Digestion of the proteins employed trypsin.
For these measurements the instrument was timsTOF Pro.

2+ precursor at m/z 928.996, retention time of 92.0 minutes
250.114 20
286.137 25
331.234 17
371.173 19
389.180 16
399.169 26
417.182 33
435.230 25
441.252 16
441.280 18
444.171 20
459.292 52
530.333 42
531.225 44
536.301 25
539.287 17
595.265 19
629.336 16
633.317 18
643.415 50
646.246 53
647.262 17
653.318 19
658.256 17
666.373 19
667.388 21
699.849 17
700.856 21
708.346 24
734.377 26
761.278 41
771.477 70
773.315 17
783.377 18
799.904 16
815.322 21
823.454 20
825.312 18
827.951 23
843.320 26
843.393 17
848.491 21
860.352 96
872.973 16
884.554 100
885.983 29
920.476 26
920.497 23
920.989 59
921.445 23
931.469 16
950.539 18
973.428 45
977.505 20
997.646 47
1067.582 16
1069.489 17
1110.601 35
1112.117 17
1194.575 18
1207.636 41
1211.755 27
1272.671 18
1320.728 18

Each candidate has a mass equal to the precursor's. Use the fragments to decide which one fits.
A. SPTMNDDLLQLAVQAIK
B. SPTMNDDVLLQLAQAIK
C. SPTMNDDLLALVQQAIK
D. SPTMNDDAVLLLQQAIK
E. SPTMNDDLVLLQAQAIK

B - SPTMNDDVLLQLAQAIK. The counts of b and y ions that match are 8 for A, 15 for B, 8 for C, 8 for D and 12 for E.

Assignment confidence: 95%
Assigned peaks: y_8 884.554, b_8 860.352, y_7 771.477, b_6 646.246, y_4 459.292, y_6 643.415, y_9 997.646, b_9 973.428, b_5 531.225, y_5 530.333, b_7 761.278, b_4 417.182, y_11 1211.755, b_8-NH3 843.320, b_4-H2O 399.169, prec-NH3(2+) 920.476, b_3 286.137, y_15-H2O(2+) 827.951, int. NDDV 444.171, y_4-H2O 441.280, b_10-NH3 1069.489, y_3 331.234